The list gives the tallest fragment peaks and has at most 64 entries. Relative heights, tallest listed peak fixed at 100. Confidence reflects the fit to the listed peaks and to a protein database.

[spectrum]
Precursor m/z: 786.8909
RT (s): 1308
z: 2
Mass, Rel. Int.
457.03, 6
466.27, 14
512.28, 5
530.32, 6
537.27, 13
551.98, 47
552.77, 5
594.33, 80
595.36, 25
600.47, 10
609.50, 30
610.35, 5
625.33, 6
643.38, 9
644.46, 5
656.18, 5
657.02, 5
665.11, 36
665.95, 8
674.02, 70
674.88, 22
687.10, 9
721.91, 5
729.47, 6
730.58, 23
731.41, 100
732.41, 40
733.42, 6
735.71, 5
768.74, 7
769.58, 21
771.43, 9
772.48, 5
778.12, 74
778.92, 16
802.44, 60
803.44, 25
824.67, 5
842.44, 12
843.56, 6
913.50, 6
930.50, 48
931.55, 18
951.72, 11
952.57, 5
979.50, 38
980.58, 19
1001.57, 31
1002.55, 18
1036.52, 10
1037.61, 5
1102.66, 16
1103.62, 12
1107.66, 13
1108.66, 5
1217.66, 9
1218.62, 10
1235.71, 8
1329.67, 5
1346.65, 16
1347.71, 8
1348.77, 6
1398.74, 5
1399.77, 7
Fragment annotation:
| m/z | ion |
|---|---|
| 466.27 | y3 |
| 537.27 | y4 |
| 551.98 | y10(2+) |
| 594.33 | y5 |
| 595.36 | y5 M+1 |
| 600.47 | y11-H2O(2+) |
| 609.50 | y11(2+) or b12-H2O(2+) |
| 625.33 | b6-H2O |
| 643.38 | b6 |
| 644.46 | b6 M+1 |
| 674.02 | y12(2+) |
| 730.58 | y13(2+) |
| 731.41 | y6 |
| 732.41 | y6 M+1 |
| 771.43 | b7 |
| 772.48 | b7 M+1 |
| 778.12 | parent-H2O(2+) |
| 802.44 | y7 |
| 803.44 | y7 M+1 |
| 842.44 | b8 |
| 843.56 | b8 M+1 |
| 913.50 | y8-NH3 |
| 930.50 | y8 |
| 931.55 | y8 M+1 |
| 979.50 | b9 |
| 980.58 | b9 M+1 |
| 1001.57 | y9 |
| 1002.55 | y9 M+1 |
| 1036.52 | b10 |
| 1037.61 | b10 M+1 |
| 1102.66 | y10 |
| 1103.62 | y10 M+1 |
| 1107.66 | b11 |
| 1108.66 | b11 M+1 |
| 1217.66 | y11 or b12-H2O |
| 1218.62 | b12-NH3 |
| 1235.71 | b12 |
| 1329.67 | y12-NH3 |
| 1346.65 | y12 |
| 1347.71 | y12 M+1 |
| 1398.74 | b13 |
Putative IDs:
- IIEDTAQAHGAQYR | secure, 99%
Precursor error: -1.3 ppm | Intensity explained: 82% | Bond coverage: 12 of 13 | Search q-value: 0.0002 | Measured neutral mass: 1571.767 Da | Residues the ladder does not order: E3-D4

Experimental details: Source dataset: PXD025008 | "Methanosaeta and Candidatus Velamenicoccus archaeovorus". The enzyme used for digestion was trypsin. Instrument = LTQ Orbitrap Velos; fragmentation = CID. Fragment tolerance: 0.5 m/z.